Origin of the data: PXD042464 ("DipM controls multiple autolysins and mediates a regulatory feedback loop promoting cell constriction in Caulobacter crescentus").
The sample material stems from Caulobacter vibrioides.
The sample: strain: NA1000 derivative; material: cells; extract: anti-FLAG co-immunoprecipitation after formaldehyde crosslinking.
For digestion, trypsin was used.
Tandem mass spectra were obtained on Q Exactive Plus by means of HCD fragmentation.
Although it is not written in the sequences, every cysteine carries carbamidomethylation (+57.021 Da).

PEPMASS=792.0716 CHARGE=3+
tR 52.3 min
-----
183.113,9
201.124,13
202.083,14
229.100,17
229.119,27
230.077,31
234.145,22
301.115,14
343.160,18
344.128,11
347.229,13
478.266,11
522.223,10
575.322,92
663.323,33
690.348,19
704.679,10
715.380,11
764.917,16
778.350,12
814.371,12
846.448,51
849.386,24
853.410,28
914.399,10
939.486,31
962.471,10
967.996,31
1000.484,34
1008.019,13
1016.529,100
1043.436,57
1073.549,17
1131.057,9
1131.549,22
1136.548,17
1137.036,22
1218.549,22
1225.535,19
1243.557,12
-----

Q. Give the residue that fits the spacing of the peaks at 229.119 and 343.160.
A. That is a gap of 114.041, so it matches asparagine (N) (residue mass 114.043).

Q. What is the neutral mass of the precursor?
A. 2373.193 Da, the result of (m/z minus 1.00728) times 3.

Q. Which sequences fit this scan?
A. LDNPGWYVRPTLIADTQAGMR
Estimated probability: 99%

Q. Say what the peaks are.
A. 201.124: a2+; 229.119: b2+; 343.160: b3+; 663.323: y6+; 715.380: y13++; 764.917: y14++; 778.350: y7+; 846.448: y15++; 849.386: y8+; 939.486: y16++; 962.471: y9+; 967.996: y17++; 1008.019: y18-NH3++; 1016.529: y18++; 1073.549: y19++; 1131.057: y20++; 1131.549: y20++ isotope
Likely interfering peptide: NDAGVREGDEISMFYDPMISK (3+), giving 230.077: b2+; 234.145: y2+; 301.115: b3+; 347.229: y3+; 478.266: y4+; 575.322: y5+; 690.348: y6+; 853.410: y7+; 914.399: b9+; 1000.484: y8+; 1043.436: b10+; 1218.549: y10+; 1243.557: b12+